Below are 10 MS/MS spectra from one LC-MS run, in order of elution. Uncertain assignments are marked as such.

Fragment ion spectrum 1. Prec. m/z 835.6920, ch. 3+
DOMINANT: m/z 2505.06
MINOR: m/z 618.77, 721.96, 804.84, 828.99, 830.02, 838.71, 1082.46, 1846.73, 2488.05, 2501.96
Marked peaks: 1846.73 [y15], 804.84 [b14^2], 830.02 [p-NH3^3], 2505.06 [p]
Plausible peptides: {"TEITVDHTEEDSHNHQNNNDR": 0.60, "other": 0.40}
Neutral mass: 2504.054 Da

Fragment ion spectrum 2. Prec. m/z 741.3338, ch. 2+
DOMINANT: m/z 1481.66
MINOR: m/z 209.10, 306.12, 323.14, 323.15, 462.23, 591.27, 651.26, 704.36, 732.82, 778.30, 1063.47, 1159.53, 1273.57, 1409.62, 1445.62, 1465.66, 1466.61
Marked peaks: 462.23 [y4], 591.27 [y5 +E], 704.36 [y6 +L], 1159.53 [y10], 1273.57 [y11 +N], 209.10 [b2 +AH], 323.15 [b3 +N], 778.30 [b7], 306.12 [b3-NH3], 323.14 [b6-H2O^2], 732.82 [p-NH3^2], 1481.66 [p]
Plausible peptides: {"AHNPENDLESNNK": 0.90}
Modifications: none | Share of listed intensity explained: 90% | Bonds covered: 5 of 12 | Neutral mass: 1480.653 Da

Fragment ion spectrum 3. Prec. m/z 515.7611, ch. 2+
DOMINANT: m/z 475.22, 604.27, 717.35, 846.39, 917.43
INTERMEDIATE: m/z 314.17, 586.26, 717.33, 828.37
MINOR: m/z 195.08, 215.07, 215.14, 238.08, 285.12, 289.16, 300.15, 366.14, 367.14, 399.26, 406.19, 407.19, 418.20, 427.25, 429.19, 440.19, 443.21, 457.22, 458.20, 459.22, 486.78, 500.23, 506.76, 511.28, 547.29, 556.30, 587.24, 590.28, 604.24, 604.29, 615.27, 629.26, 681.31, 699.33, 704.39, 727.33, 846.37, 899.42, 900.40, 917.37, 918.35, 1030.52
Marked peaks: 289.16 [y2 +NR], 418.20 [y3 +E], 475.22 [y4 +G], 604.27 [y5 +E], 717.35 [y6 +L], 846.39 [y7 +E], 917.43 [y8 +A], 459.22 [y8^2], 314.17 [b3 +IAE], 427.25 [b4 +L], 556.30 [b5 +E], 457.22 [y4-H2O], 458.20 [y4-NH3], 586.26 [y5-H2O], 587.24 [y5-NH3], 828.37 [y7-H2O], 899.42 [y8-H2O], 900.40 [y8-NH3], 399.26 [a4], 506.76 [p-H2O^2], 1030.52 [p], 300.15 [int LEG], 429.19 [int ELEG], 443.21 [int AELE]
Plausible peptides: {"IAELEGENR": 0.99}
Modifications: none | Share of listed intensity explained: 89% | Bonds covered: 7 of 8 | Neutral mass: 1029.508 Da

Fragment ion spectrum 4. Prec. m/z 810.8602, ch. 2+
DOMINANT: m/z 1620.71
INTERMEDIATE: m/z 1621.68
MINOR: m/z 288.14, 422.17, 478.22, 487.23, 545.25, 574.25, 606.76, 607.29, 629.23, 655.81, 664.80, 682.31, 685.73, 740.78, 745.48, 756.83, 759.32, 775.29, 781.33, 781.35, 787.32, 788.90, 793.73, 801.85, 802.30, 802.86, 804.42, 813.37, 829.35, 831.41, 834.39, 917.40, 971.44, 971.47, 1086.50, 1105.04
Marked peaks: 478.22 [y4], 834.39 [y7 +DQL], 971.44 [y8 +H], 607.29 [y10^2 +LE], 664.80 [y11^2 +D], 787.32 [b6], 655.81 [y11-H2O^2], 759.32 [a6], 801.85 [p-H2O^2]
Plausible peptides: {"YEDLEHDQLDSTR": 0.90}
Modifications: none | Share of listed intensity explained: 11% | Bonds covered: 5 of 12 | Neutral mass: 1619.706 Da

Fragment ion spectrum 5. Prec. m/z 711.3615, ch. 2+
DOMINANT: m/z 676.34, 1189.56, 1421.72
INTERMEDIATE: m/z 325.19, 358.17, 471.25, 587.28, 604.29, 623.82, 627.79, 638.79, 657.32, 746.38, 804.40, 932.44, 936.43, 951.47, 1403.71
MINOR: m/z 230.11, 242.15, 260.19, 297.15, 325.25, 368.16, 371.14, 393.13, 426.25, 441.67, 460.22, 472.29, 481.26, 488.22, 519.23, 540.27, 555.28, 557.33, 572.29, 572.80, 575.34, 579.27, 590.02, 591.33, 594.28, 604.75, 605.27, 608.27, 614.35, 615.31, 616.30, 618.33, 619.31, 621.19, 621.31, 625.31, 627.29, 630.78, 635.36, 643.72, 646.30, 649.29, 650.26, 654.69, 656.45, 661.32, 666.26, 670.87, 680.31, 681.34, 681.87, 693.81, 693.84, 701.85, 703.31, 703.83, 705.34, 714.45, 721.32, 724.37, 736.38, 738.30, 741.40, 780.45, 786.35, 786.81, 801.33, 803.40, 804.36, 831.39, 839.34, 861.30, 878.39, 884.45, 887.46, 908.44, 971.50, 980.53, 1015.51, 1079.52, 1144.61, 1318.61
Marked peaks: 472.29 [y4], 619.31 [y5 +M[Oxidation]], 676.34 [y6 +G], 804.40 [y7 +Q], 951.47 [y8 +F], 1079.52 [y9 +Q], 540.27 [y9^2], 604.29 [y10^2 +Q], 471.25 [b4], 618.33 [b5 +F], 746.38 [b6 +Q], 803.40 [b7 +G], 1189.56 [y10-H2O], 572.29 [y10-CH4SO^2], 646.30 [y11-NH3^2], 325.19 [b3-H2O], 932.44 [b8-H2O], 1421.72 [p], 358.17 [int TQQ]
Plausible peptides: {"LTQQFQGM[Oxidation]SIPR": 0.99}
Modifications: oxidation on M8 | Share of listed intensity explained: 43% | Bonds covered: 7 of 11 | Neutral mass: 1420.708 Da

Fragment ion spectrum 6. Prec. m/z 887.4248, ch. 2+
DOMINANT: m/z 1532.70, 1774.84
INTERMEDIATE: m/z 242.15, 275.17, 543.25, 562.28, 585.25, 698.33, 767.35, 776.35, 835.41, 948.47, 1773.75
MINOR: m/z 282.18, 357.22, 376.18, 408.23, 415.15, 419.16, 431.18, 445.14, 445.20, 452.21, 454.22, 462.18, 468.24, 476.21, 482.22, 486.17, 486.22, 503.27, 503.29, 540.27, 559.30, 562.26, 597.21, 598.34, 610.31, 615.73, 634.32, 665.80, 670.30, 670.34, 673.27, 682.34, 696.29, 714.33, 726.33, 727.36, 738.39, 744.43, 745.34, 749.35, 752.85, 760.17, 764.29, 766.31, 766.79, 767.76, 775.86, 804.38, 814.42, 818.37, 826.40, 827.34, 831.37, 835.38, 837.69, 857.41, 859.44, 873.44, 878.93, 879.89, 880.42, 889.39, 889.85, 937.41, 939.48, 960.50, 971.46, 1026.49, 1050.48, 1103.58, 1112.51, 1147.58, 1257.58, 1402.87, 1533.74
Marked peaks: 376.18 [y3 +NDK], 562.28 [y5 +SV], 835.38 [y8 +SDA], 948.47 [y9 +I], 1532.70 [y15], 242.15 [b2 +LQ], 454.22 [b4 +PD], 826.40 [b8], 939.48 [b9 +I], 1026.49 [b10 +S], 878.93 [p-NH3^2], 585.25 [int PDSDAV]
Plausible peptides: {"LQPDSDAVISDASVNDK": 0.90}
Modifications: none | Share of listed intensity explained: 26% | Bonds covered: 7 of 16 | Neutral mass: 1772.835 Da

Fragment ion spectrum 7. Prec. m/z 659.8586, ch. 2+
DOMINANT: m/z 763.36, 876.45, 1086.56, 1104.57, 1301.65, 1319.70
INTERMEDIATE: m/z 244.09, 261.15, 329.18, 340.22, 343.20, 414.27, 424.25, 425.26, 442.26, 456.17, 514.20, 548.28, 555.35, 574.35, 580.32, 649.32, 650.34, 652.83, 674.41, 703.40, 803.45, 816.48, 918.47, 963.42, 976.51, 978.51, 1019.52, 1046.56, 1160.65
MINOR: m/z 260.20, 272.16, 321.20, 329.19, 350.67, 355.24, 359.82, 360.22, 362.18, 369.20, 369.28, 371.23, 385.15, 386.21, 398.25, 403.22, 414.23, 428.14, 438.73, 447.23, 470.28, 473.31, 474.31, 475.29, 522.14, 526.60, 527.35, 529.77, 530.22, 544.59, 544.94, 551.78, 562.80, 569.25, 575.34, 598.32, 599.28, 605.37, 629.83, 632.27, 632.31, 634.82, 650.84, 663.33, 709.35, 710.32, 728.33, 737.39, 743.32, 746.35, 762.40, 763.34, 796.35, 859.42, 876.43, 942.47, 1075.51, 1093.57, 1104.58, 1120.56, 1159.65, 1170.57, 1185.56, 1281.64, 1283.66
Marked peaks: 261.15 [y2 +NK], 360.22 [y3 +V], 473.31 [y4 +I], 574.35 [y5 +T], 703.40 [y6 +E], 816.48 [y7 +L], 976.51 [y8 +C[Carbamidomethyl]], 1104.57 [y9 +Q], 343.20 [b3 +TIQ], 1086.56 [y9-H2O], 599.28 [b5-NH3], 728.33 [b6-NH3], 942.47 [b8-NH3], 650.84 [p-H2O^2]
Plausible peptides: {"TIQC[Carbamidomethyl]LETIVNK": 0.90}
Modifications: carbamidomethylation on C4 | Share of listed intensity explained: 26% | Bonds covered: 8 of 10 | Neutral mass: 1317.703 Da

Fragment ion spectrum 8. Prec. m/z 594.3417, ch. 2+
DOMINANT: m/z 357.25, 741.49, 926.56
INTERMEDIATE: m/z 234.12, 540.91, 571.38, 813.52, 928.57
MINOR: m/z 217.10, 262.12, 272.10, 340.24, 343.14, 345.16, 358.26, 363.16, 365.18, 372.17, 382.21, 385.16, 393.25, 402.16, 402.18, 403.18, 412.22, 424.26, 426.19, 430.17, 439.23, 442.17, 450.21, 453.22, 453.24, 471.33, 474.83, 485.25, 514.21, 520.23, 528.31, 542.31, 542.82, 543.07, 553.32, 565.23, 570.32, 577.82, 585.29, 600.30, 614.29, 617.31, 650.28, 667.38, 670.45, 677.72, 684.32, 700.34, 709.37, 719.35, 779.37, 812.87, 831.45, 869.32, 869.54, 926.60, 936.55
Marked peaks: 357.25 [y3 +PLK], 571.38 [y5 +TI], 670.45 [y6 +V], 741.49 [y7 +A], 869.54 [y9 +GA], 926.56 [y10 +G], 262.12 [b2 +NF], 617.31 [b7], 831.45 [b9 +TI], 528.31 [y11-H2O^2], 430.17 [b5-NH3], 700.34 [b8-H2O], 234.12 [a2]
Plausible peptides: {"NFGGAAVTIPLK": 0.99}
Modifications: none | Share of listed intensity explained: 48% | Bonds covered: 6 of 11 | Neutral mass: 1186.669 Da

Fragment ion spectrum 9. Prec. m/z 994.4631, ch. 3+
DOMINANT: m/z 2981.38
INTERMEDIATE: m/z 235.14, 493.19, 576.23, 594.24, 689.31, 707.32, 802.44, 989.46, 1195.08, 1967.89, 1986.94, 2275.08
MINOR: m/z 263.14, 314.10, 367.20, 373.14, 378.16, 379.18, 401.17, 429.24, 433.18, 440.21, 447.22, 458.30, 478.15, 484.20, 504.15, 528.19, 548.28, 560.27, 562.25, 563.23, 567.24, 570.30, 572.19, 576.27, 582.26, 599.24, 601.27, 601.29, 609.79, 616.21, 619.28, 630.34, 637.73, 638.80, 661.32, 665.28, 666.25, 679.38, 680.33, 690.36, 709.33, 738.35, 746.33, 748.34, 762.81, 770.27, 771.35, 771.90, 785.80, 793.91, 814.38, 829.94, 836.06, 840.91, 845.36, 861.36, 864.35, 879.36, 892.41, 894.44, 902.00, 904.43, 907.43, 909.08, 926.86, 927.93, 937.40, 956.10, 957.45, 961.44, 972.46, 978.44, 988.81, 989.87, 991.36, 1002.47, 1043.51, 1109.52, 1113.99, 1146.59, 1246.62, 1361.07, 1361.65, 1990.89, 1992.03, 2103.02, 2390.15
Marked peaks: 576.27 [y4], 802.44 [y6 +II], 1146.59 [y9 +ETN], 630.34 [y10^2 +I], 894.44 [y15^2], 1002.47 [y17^2 +DT], 2103.02 [y18 +V], 1109.52 [y19^2 +D], 2275.08 [y20 +G], 961.44 [y25^3], 263.14 [b2 +VY], 493.19 [b4 +DD], 594.24 [b5 +T], 707.32 [b6 +I], 879.36 [b8 +GD], 978.44 [b9 +V], 1986.94 [y17-NH3], 1043.51 [y18-NH3^2], 576.23 [b5-H2O], 689.31 [b6-H2O], 746.33 [b7-H2O], 861.36 [b8-H2O], 235.14 [a2], 988.81 [p-NH3^3], 2981.38 [p], 401.17 [int EDGV]
Plausible peptides: {"VYDDTIGDVDTQEDGVIETNIIEHYK": 0.90}
Modifications: none | Share of listed intensity explained: 52% | Bonds covered: 13 of 25 | Neutral mass: 2980.367 Da

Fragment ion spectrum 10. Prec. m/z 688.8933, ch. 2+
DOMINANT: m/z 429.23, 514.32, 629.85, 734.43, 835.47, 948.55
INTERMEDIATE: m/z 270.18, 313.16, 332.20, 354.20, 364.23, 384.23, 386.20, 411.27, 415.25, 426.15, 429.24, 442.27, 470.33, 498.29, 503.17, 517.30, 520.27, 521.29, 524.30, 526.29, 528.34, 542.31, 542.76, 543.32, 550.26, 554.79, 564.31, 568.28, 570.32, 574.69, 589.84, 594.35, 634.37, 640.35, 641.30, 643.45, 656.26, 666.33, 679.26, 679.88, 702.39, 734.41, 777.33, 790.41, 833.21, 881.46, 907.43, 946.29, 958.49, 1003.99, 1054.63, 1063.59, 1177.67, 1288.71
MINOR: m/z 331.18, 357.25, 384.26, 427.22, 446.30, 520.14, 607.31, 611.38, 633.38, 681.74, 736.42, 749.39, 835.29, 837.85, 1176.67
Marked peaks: 633.38 [y5], 734.43 [y6 +T], 835.47 [y7 +T], 948.55 [y8 +I], 1063.59 [y9 +D], 1176.67 [y10 +L], 429.24 [b4], 542.31 [b5 +I], 524.30 [b5-H2O], 679.88 [p-H2O^2]
Plausible peptides: {"VTLDITTLTIMR": 0.99}
Modifications: none | Share of listed intensity explained: 23% | Bonds covered: 6 of 11 | Neutral mass: 1375.772 Da

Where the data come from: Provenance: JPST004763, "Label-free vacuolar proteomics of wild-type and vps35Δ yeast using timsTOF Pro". The sample comes from Saccharomyces cerevisiae. Isolated vacuoles digested with the iST kit; label-free DDA-PASEF on a timsTOF Pro; searched against UniProt yeast with PEAKS Studio X at 1% FDR. Experimental condition: strain: BY4741; material: isolated vacuoles; genotype: vps35 deletion; time: stationary phase. The peptides come from proteins digested with trypsin. Spectra were acquired on timsTOF Pro.